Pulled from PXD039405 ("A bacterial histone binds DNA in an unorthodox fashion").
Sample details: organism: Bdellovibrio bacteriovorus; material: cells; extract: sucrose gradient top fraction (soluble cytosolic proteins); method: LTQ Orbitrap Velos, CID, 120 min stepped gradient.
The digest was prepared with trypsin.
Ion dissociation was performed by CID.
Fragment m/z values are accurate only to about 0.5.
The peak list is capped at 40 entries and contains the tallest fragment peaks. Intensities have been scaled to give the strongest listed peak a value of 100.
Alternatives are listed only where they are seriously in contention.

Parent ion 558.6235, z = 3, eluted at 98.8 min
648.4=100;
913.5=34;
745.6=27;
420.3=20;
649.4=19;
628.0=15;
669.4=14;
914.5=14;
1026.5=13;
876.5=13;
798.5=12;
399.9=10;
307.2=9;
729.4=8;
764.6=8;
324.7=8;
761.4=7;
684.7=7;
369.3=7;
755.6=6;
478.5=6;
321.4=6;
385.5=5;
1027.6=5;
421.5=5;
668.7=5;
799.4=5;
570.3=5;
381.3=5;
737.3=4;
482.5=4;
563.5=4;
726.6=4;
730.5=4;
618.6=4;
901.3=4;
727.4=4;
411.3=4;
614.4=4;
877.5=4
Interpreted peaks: y2+ +C(+57.02)K = 307.2 | y3+ +I = 420.3 | y5+ +VE = 648.4 | y5++ = 324.7 | y6+ +I = 761.4 | y6++ = 381.3 | y7+ +D = 876.5 | y12++ = 745.6 | b5+ = 570.3 | b6+ +V = 669.4 | b7+ +E = 798.5 | b7++ = 399.9 | b8+ +D = 913.5 | b9+ +I = 1026.5 | b10++ +V = 563.5 | b11++ +E = 628.0 | b13++ +IC(+57.02) = 764.6 | y5+ iso1 = 649.4 | b7+ iso1 = 799.4 | y7+ iso1 = 877.5 | b8+ iso1 = 914.5 | b9+ iso1 = 1027.6
Proposed peptides:
- ALNRDVEDIVEIC(+57.02)K (high, 99%)
Modifications: carbamidomethylation on C13 | Error: +1.9 ppm | Matched intensity: 79% | Bond coverage: 10 of 13 | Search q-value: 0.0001 | Protein: RNA polymerase sigma-54 factor (B9G79_14300, A0A1Z3NAZ2) | Residues: 239-252 | Stretches of unproven order: A1-L2, N3-D5